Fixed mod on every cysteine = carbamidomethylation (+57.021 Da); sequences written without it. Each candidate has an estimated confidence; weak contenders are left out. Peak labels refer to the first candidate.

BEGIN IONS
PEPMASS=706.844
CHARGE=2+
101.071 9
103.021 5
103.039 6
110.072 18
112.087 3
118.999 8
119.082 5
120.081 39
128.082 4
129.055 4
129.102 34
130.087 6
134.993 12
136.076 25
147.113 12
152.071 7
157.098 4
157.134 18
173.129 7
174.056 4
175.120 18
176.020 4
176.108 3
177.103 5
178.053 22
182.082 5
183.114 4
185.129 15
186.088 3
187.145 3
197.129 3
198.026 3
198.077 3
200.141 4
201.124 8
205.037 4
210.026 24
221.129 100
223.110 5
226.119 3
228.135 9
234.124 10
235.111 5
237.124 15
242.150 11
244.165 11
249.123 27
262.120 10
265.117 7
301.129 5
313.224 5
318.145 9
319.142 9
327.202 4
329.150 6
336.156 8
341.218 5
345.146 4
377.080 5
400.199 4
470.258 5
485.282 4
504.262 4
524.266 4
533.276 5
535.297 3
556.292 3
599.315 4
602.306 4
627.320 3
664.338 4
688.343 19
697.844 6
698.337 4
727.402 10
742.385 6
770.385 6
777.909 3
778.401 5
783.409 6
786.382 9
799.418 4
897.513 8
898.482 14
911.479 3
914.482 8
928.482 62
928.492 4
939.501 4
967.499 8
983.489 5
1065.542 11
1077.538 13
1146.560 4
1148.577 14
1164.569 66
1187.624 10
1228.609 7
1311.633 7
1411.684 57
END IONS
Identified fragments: a2 = 221.13, y9 = 1164.57, immonium F = 120.08, b2 = 249.12, immonium Y = 136.08, y8 = 1077.54, y6 = 786.38, b3-H2O = 318.15, b3 = 336.16, y7 = 914.48, y10 = 1311.63, parent-H2O^2+ = 697.84, b6 = 783.41, y2 = 329.15, b8 = 983.49, y1 = 182.08, parent-NH3^2+ = 698.34, y9-H2O = 1146.56, int(KRP(ox)S) = 485.28, int(SYKR) = 535.30, b5 = 627.32, immonium R-NH3 = 112.09
Best hit: TFSYKRP(ox)STFY (65%); or something unlisted (35%)

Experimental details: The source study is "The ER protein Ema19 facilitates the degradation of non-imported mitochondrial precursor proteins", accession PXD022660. The study covers Chlamydomonas reinhardtii and Saccharomyces cerevisiae. Sample conditions: material: cell lysate; medium: full medium with 2% glucose; extract: GFP-Trap co-immunoprecipitation, on-bead tryptic digest. Proteins were proteolysed with trypsin. The instrument was Q Exactive HF. These are deconvoluted peaks, so an ion of higher charge, the precursor included, can appear at its 1+ m/z.